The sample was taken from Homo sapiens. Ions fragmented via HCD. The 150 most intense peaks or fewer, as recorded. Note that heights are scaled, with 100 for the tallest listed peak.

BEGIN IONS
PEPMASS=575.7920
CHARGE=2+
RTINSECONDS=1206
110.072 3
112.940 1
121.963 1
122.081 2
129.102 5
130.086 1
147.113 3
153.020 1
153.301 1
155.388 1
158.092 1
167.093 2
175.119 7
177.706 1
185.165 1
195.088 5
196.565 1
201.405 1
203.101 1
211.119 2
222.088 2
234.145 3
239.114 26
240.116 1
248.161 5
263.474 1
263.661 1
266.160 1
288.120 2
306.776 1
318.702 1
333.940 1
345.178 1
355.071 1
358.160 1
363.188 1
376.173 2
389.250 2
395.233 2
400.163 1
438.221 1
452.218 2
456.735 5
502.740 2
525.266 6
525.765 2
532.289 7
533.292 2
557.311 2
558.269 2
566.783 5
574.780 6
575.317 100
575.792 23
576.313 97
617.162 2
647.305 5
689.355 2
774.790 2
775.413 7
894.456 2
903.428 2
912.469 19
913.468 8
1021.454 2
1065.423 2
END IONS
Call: THHKDHFTK [secure, 99%]
Modified residues: none
Chemical formula: C51H75N17O14
Matched intensity: 36%
Bonds covered: 8 of 8
Protein match: T-complex protein 1 subunit beta (CCT2, P78371)
Residues: 173-181
Precursor neutral mass: 1149.569 Da
Order not shown by the fragments: none
Assigned peaks:
110.07	immonium H
129.10	y(1)-H2O
130.09	y(1)-NH3
147.11	y(1)
211.12	a(2)
239.11	b(2)
240.12	b(2) M+1
248.16	y(2)
266.16	internal HK
358.16	b(3)-H2O
376.17	b(3)
395.23	y(3)
400.16	internal DHF
452.22	b(7)++
456.74	y(7)++
502.74	b(8)++
525.27	y(8)++
525.77	y(8)++ M+1
532.29	y(4)
533.29	y(4) M+1
566.78	prec-H2O++
575.79	prec++
647.31	y(5)
775.41	y(6)
894.46	y(7)-H2O
903.43	b(7)
912.47	y(7)
913.47	y(7) M+1